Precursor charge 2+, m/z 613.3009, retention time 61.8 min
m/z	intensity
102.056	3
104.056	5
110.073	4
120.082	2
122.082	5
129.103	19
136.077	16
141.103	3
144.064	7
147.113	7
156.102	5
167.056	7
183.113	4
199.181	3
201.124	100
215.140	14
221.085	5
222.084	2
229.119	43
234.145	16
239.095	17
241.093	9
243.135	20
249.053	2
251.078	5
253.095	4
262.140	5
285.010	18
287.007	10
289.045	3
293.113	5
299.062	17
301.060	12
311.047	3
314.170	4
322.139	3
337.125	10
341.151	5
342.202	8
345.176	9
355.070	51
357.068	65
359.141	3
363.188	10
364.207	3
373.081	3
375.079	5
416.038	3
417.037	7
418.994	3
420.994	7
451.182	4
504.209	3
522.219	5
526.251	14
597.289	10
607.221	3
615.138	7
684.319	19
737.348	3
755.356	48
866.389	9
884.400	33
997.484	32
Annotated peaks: y1 at 147.113 | y2 at 234.145 | y3 at 363.188 | y4 at 526.251 | y5 at 597.289 | y6 at 684.319 | y7 at 755.356 | y8 at 884.400 | y9 at 997.484 | b2 at 229.119 | b3 at 342.202 | y1-H2O at 129.103 | y3-H2O at 345.176 | y7-H2O at 737.348 | y8-H2O at 866.389 | a2 at 201.124 | int(LE-CO) at 215.140 | int(LE) at 243.135 | int(YE) at 293.113 | int(LEA) at 314.170 | int(SAY) at 322.139 | int(SAYE) at 451.182 | Imm-E at 102.056 | Imm-Y at 136.077
Best hit: DILEASAYESK
ID confidence: 75%
Lower-ranked matches: DILEASAYDTK (prob. 20%)
Measured neutral mass: 1224.587 Da

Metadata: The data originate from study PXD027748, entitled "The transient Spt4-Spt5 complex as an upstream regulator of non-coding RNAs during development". Sample from Paramecium tetraurelia. Anti-FLAG M2 agarose immunoprecipitation from whole-cell lysates, glycine or 3xFLAG peptide elution; TCEP reduction, MMTS blocking, trypsin digestion; nanoACQUITY RP-18 nano-LC, 160 min ACN gradient, Q Exactive data-dependent MS/MS. Sample conditions: material: whole-cell extract; time: beginning of sexual cycle (meiosis); medium: WGP medium, then starved; extract: anti-FLAG immunoprecipitate. The digest was prepared with trypsin. Instrument for these spectra: Q Exactive.